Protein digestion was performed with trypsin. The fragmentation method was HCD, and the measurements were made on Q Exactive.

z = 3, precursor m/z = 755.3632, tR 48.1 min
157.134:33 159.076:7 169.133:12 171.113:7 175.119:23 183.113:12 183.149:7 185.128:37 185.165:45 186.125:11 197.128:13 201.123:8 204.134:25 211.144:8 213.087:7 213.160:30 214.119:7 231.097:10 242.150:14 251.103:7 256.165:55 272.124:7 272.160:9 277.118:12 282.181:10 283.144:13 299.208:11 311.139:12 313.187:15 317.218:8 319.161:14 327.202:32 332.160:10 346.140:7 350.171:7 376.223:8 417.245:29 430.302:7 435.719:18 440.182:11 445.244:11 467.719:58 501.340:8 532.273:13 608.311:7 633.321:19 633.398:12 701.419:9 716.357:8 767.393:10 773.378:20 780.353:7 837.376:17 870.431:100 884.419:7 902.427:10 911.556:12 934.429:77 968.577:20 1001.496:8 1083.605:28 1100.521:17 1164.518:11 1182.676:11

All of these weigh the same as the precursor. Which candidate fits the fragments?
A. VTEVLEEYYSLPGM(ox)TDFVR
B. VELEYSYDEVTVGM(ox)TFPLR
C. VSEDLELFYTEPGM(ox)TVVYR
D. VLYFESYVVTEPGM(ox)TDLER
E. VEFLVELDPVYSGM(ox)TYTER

The answer is D.

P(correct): 0.99
Explained peaks: 175.119 [y1], 185.165 [a2], 213.160 [b2], 332.160 [int(SYV-H2O)], 350.171 [int(SYV)], 376.223 [b3], 417.245 [y3], 435.719 [y8-CH4SO 2+], 440.182 [int(YFE)], 467.719 [y8 2+], 532.273 [y4], 633.321 [y5], 716.357 [y6-CH4SO], 773.378 [y7-CH4SO], 780.353 [y6], 837.376 [y7], 870.431 [y8-CH4SO], 884.419 [b7-H2O], 902.427 [b7], 934.429 [y8], 1001.496 [b8], 1100.521 [y10-CH4SO], 1164.518 [y10]